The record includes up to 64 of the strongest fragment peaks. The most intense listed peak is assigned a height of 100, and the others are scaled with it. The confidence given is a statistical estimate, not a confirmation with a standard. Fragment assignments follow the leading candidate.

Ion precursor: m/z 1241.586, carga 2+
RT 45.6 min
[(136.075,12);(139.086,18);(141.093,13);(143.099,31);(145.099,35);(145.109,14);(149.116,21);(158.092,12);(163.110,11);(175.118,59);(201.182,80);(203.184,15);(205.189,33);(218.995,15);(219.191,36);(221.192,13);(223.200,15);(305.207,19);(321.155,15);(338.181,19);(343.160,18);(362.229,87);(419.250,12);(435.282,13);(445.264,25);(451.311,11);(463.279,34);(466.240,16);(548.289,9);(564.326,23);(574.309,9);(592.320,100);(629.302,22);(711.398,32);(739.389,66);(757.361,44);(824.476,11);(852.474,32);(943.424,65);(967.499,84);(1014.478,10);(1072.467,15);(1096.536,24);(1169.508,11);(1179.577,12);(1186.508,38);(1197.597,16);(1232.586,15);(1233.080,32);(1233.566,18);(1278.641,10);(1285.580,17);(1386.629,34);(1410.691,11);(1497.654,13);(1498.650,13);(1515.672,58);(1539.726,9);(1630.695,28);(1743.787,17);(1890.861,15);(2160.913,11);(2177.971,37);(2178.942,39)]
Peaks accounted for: 175.118: y1 +R; 338.181: y2 +Y; 466.240: y3 +Q; 629.302: y4 +Y; 757.361: y5 +Q; 943.424: y7 +GE; 1072.467: y8 +E; 1186.508: y9 +N; 1285.580: y10 +V; 1386.629: y11 +T; 1515.672: y12 +E; 1630.695: y13 +D; 1743.787: y14 +L; 1890.861: y15 +F; 362.229: b1 +[iTRAQ8plex]-G; 463.279: b2 +T; 592.320: b3 +E; 739.389: b4 +F; 852.474: b5 +L; 967.499: b6 +D; 1096.536: b7 +E; 1197.597: b8 +T; 1410.691: b10 +VN; 1539.726: b11 +E; 158.092: y1-NH3; 321.155: y2-NH3; 1497.654: y12-H2O; 1498.650: y12-NH3; 445.264: b2-H2O; 574.309: b3-H2O; 1179.577: b8-H2O; 1278.641: b9-H2O; 435.282: a2; 564.326: a3; 711.398: a4; 824.476: a5; 1232.586: precursor-H2O++; 1233.080: precursor-NH3++; 343.160: VNE internal; 136.075: Imm-Y
Sequence: [iTRAQ8plex]-GTEFLDETVNEGEQYQYR (0.99)
Elemental formula: C101[13C]7H160N27[15N]O39
Calculated mass: 2481.1603 Da
Matched intensity: 69%
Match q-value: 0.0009
Protein's organism: Penaeus vannamei
Measured neutral mass: 2481.157 Da

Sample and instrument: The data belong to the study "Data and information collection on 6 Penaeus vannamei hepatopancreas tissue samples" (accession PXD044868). Sample source (organism): Penaeus vannamei. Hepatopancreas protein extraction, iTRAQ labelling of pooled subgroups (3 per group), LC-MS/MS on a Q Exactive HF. Protein digestion was performed with trypsin. Acquisition was done on Q Exactive HF.